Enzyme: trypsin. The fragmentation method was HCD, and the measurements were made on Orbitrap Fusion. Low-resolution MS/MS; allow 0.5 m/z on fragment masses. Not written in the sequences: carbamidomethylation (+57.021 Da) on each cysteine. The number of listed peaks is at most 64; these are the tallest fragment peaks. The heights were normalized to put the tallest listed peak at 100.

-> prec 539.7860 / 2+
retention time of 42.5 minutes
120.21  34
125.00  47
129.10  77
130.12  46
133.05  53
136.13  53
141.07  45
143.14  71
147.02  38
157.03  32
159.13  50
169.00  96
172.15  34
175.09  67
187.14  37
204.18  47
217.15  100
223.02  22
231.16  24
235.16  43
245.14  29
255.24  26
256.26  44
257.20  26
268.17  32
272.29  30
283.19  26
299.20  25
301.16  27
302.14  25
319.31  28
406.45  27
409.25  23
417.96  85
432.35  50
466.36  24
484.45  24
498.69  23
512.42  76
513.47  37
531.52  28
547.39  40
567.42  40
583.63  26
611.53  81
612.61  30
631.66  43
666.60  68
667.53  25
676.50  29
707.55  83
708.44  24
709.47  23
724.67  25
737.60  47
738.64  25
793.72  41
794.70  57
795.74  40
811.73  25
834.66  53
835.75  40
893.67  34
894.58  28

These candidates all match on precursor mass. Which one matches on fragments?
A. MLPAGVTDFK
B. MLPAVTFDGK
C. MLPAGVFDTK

B fits best.

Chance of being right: 99%
Interpreted peaks: y2 at 204.18, y3 at 319.31, y4 at 466.36, y5 at 567.42, y6 at 666.60, y7 at 737.60, y8 at 834.66, y8 2+ at 417.96, b5 at 512.42, a5 at 484.45, immonium F at 120.21, y6 isotope at 667.53, y7 isotope at 738.64